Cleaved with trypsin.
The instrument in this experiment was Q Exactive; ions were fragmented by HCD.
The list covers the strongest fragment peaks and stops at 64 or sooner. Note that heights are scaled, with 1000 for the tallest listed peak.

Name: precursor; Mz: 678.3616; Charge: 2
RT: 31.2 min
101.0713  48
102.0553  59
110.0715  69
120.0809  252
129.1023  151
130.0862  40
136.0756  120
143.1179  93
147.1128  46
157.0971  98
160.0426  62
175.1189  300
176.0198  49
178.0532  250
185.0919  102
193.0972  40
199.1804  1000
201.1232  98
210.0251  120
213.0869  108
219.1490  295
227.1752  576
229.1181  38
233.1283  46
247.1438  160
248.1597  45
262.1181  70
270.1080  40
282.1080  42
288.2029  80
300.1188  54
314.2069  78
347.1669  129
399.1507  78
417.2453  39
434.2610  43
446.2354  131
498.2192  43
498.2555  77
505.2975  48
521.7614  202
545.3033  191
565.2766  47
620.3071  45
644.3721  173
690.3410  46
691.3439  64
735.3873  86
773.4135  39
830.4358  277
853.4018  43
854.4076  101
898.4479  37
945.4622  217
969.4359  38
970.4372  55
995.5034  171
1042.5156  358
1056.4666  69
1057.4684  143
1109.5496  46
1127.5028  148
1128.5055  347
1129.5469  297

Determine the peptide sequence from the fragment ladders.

Precursor (2+) at m/z 678.3616: neutral mass 1354.709 Da.

y ladder (C-terminus first), start = water + proton (19.018):
y1 175.1189: +156.1011 = R
y3 347.1669: +172.0480 = a mass that would fit D + G
y4 446.2354: +99.0685 = V
y5 545.3033: +99.0679 = V
y6 644.3721: +99.0688 = V
y7 773.4135: +129.0414 = E
y8 830.4358: +57.0223 = G
y9 945.4622: +115.0264 = D
y10 1042.5156: +97.0534 = P
y11 1129.5469: +87.0313 = S
Last y -> MH+ (whole peptide): 226.17 = possibly L/I + L/I

b fragments, read from the N-terminus, starting with one proton (1.007):
b2 227.1752: +226.1679 = possibly L/I + L/I
b3 314.2069: +87.0317 = S

Partial sequence: (226.1679 Da)SPDGEVVV(172.0480 Da)R.

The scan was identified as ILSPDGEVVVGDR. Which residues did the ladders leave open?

Gap 226.1679 -> IL (226.168)
Gap 172.0480 -> GD (172.048)
Total: 1354.709 Da calculated, 1354.709 Da from the precursor.

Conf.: firm, 99%
Peak labels: 102.06 imm E, 129.10 int VG-CO, 157.10 int VG, 175.12 y1, 185.09 int SP, 199.18 a2, 201.12 int LS, 213.09 int PD, 227.18 b2, 229.12 int EV, 270.11 int PDG, 282.11 int SPD-H2O, 300.12 int SPD, 314.21 b3, 347.17 y3, 399.15 int PDGE, 446.24 y4, 498.22 int PDGEV, 521.76 y10++, 545.30 y5, 565.28 y11++, 644.37 y6, 773.41 y7, 830.44 y8, 945.46 y9, 1042.52 y10, 1129.55 y11